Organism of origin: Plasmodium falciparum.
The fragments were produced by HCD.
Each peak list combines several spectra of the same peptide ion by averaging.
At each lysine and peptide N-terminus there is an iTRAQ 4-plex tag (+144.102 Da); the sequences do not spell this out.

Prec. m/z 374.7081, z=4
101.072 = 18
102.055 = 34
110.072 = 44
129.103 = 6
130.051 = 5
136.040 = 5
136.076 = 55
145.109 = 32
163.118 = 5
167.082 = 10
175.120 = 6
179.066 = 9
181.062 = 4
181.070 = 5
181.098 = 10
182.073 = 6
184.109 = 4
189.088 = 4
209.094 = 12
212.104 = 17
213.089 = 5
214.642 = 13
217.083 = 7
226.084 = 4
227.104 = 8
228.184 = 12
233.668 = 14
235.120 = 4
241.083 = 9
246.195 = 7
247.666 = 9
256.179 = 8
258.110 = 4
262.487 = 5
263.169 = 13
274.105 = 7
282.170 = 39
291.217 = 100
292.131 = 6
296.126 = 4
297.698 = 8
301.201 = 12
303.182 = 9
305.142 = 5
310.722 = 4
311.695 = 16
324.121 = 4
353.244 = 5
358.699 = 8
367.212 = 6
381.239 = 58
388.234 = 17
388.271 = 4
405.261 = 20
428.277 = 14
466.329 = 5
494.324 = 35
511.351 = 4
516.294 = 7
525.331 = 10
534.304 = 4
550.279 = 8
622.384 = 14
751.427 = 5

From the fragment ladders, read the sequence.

Precursor: m/z 374.7081; charge: 4+; neutral mass: 1494.803 Da.

For the y series, read from the C-terminus and start from water plus a proton (19.018):
y1 291.217: +272.199 = K(+144.10)
y2 405.261: +114.044 = N
y3 534.304: +129.043 = E
Step from the final y ion to the whole peptide (MH+): 961.51 = residues left unassigned

b ions in order from the N-terminus, measured from a proton (1.007):
b1 282.170: +281.163 = H with the terminal +144.10
b2 381.239: +99.069 = V
b3 494.324: +113.085 = L/I
b4 622.384: +128.060 = Q
b5 751.427: +129.043 = E

b 751.427 plus y 534.304 differs from the neutral mass plus two protons by 211.09 = a gap that could be N + P

Sequence with mass gaps: HVLQE[gap 211.09]ENK. Each L may be isoleucine.

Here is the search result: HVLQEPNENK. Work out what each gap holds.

PN weighs 211.096, for the gap of 211.09.
Peptide mass: 1494.803 Da (calculated).

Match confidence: very high
Explained peaks: 291.22 is y1 | 381.24 is b2 | 110.07 is immonium H | 282.17 is b1 | 494.32 is b3 | 102.06 is immonium E | 145.11 is intact tag | 405.26 is y2 | 101.07 is immonium Q | 388.23 is y2-17 | 212.10 is int PN | 311.70 is b4^2 | 622.38 is b4 | 209.09 is int EP-18 | 247.67 is b3^2 | 303.18 is b4-17^2 | 227.10 is int EP | 516.29 is y3-18 | 367.21 is b5-18^2 | 466.33 is a3 | 751.43 is b5 | 353.24 is a2 | 184.11 is int PN-28 | 258.11 is int QE | 534.30 is y3